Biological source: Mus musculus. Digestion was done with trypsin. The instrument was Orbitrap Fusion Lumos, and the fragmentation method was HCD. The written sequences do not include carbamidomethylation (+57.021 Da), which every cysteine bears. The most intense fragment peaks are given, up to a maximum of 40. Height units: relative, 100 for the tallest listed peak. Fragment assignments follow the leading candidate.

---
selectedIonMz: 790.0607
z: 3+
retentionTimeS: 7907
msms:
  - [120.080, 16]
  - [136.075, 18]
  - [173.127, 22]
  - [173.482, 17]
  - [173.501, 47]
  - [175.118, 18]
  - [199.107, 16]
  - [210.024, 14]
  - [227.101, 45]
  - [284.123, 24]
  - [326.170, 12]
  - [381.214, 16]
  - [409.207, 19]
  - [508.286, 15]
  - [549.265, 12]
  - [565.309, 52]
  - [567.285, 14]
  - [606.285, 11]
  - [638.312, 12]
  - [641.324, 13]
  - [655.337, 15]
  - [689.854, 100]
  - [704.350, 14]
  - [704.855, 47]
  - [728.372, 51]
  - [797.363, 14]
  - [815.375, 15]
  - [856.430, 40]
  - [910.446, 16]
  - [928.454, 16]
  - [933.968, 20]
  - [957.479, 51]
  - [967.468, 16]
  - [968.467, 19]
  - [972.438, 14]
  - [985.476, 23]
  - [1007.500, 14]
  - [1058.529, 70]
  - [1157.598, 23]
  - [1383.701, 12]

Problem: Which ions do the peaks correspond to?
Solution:
* 175.118 = y1 +R
* 508.286 = y4 +GLY
* 565.309 = y5 +G
* 728.372 = y6 +Y
* 856.430 = y7 +Q
* 957.479 = y8 +T
* 1058.529 = y9 +T
* 1157.598 = y10 +V
* 1383.701 = y12 +PE
* 655.337 = b7
* 815.375 = b8 +C
* 928.454 = b9 +L
* 985.476 = b10 +G
* 409.207 = b4-NH3
* 567.285 = b6-NH3
* 638.312 = b7-NH3
* 797.363 = b8-H2O
* 910.446 = b9-H2O
* 967.468 = b10-H2O
* 968.467 = b10-NH3
* 199.107 = int PE-CO
* 227.101 = int PE
* 284.123 = int GPE
* 326.170 = int PEV
* 136.075 = imm(Y)

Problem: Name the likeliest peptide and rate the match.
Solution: {"QPSLSAACLGPEVTTQYGGLYR": "almost certain, 99%"}